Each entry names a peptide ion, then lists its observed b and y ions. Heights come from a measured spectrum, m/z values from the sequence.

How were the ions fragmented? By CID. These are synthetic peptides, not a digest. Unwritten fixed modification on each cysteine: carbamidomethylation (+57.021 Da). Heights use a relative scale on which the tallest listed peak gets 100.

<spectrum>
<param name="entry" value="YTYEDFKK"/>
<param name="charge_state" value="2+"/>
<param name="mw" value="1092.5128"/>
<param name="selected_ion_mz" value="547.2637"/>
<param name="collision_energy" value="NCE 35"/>
<mz>265.12 275.21 415.21 422.28 465.73 537.30 557.22 666.35 672.25 819.32 829.41 930.46 947.41</mz>
<I>20 2 14 11 17 12 2 18 7 4 100 14 4</I>
<assignment>"b2" "y2" "y6^2" "y3" "y7^2" "y4" "b4" "y5" "b5" "b6" "y6" "y7" "b7"</assignment>
</spectrum>

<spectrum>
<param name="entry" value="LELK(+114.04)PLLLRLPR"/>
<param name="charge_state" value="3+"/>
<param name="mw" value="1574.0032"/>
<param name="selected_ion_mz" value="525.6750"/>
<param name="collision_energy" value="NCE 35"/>
<mz>243.13 356.22 489.33 598.36 610.40 666.95 731.47</mz>
<I>10 3 38 4 30 100 8</I>
<assignment>"b2" "b3" "y8^2" "b4" "y9^2" "y10^2" "y11^2"</assignment>
</spectrum>

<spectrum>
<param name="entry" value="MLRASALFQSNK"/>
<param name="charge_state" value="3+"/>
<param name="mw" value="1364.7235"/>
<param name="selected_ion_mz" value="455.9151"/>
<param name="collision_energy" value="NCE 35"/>
<mz>238.63 245.13 261.16 312.16 315.67 348.19 368.70 372.22 401.23 404.22 445.75 476.25 509.78 553.29 559.30 610.32 617.85 623.31 630.34 736.40 743.42 890.49</mz>
<I>5 27 5 59 5 41 19 43 8 3 46 70 27 11 5 16 54 100 57 5 54 5</I>
<assignment>"y4^2" "b2" "y2" "y5^2" "b6^2" "y3" "y6^2" "b7^2" "b3" "y7^2" "b8^2" "y4" "b9^2" "b10^2" "b5" "b11^2" "y11^2" "y5" "b6" "y6" "b7" "b8"</assignment>
</spectrum>

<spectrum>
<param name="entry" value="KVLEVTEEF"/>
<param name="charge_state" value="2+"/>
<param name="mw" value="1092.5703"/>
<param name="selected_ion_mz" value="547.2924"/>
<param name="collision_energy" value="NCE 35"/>
<mz>166.09 228.17 295.13 341.25 400.23 424.17 464.75 470.30 525.22 569.37 624.29 670.41 753.33 799.46 866.41 928.50 965.48</mz>
<I>20 2 12 16 3 10 21 28 94 100 27 22 19 35 6 81 2</I>
<assignment>"y1" "b2" "y2" "b3" "b7^2" "y3" "b8^2" "b4" "y4" "b5" "y5" "b6" "y6" "b7" "y7" "b8" "y8"</assignment>
</spectrum>

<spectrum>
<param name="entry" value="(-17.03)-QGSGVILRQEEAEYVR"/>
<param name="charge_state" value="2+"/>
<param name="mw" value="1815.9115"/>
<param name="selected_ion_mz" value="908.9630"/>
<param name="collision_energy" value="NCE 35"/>
<mz>274.19 313.11 397.73 412.18 437.25 525.27 526.28 566.29 590.29 626.32 637.33 638.35 646.83 690.84 703.38 752.91 766.37 772.37 781.42 794.45 824.94 853.45 895.42 922.51 1023.47 1051.55 1179.58 1180.60 1251.63 1380.68 1543.74 1642.81</mz>
<I>2 20 3 41 45 26 18 8 6 7 78 22 8 2 9 3 62 1 11 29 11 6 23 9 61 57 2 80 25 100 27 25</I>
<assignment>"y2" "b4" "b8^2" "b5" "y3" "b6" "b10^2" "y4" "y9^2" "b12^2" "y5" "b7" "y10^2" "b13^2" "y11^2" "y12^2" "y6" "b14^2" "y13^2" "b8" "y14^2" "y15^2" "y7" "b9" "y8" "b10" "y9" "b11" "b12" "b13" "b14" "b15"</assignment>
</spectrum>

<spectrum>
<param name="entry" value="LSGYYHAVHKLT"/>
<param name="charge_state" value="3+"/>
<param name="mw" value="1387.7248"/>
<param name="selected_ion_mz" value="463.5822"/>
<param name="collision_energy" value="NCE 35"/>
<mz>201.12 334.71 361.24 396.69 403.24 446.22 484.77 498.30 566.30 578.80 584.27 594.81 597.37 635.34 638.33 668.41</mz>
<I>11 1 2 4 2 6 4 2 3 6 2 100 2 9 57 1</I>
<assignment>"b2" "y6^2" "y3" "b7^2" "y7^2" "b8^2" "y8^2" "y4" "y9^2" "b10^2" "b5" "y10^2" "y5" "b11^2" "y11^2" "y6"</assignment>
</spectrum>

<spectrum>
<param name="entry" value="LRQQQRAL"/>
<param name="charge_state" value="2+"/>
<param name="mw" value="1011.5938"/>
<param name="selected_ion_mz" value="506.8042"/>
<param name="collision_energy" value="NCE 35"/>
<mz>203.14 270.19 359.24 398.25 405.74 441.26 450.26 487.30 526.31 615.36 654.37 743.42</mz>
<I>2 5 3 2 22 11 100 3 4 5 5 14</I>
<assignment>"y2" "b2" "y3" "b3" "b6^2" "b7^2" "y7^2" "y4" "b4" "y5" "b5" "y6"</assignment>
</spectrum>

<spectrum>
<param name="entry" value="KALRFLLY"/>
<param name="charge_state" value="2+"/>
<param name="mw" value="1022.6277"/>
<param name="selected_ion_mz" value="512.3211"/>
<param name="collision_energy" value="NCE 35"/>
<mz>182.08 200.14 235.17 295.17 313.22 356.21 365.24 408.25 412.76 421.78 469.32 616.39 711.42 729.48 824.50 842.56 895.54</mz>
<I>50 1 74 19 2 5 14 74 23 100 6 4 5 24 11 40 26</I>
<assignment>"y1" "b2" "b4^2" "y2" "b3" "y5^2" "b6^2" "y3" "y6^2" "b7^2" "b4" "b5" "y5" "b6" "y6" "b7" "y7"</assignment>
</spectrum>

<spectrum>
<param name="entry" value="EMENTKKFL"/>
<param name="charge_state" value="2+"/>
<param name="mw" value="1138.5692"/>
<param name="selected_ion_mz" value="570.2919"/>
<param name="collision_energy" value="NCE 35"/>
<mz>261.09 279.17 375.73 407.27 431.21 440.25 504.18 504.74 505.77 535.36 636.41 733.32 750.45 861.41 879.49</mz>
<I>12 31 12 25 12 25 12 100 75 31 12 6 25 25 25</I>
<assignment>"b2" "y2" "y6^2" "y3" "b7^2" "y7^2" "b4" "b8^2" "y8^2" "y4" "y5" "b6" "y6" "b7" "y7"</assignment>
</spectrum>

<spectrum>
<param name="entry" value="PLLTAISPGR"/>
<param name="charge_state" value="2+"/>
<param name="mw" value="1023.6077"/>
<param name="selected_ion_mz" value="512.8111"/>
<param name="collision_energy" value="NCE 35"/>
<mz>175.12 211.14 324.23 329.19 407.74 416.23 425.28 464.28 496.31 529.31 600.35 609.40 696.43 701.39 814.48 927.56</mz>
<I>1 51 38 29 11 78 21 2 49 81 53 51 15 93 100 7</I>
<assignment>"y1" "b2" "b3" "y3" "y8^2" "y4" "b4" "y9^2" "b5" "y5" "y6" "b6" "b7" "y7" "y8" "y9"</assignment>
</spectrum>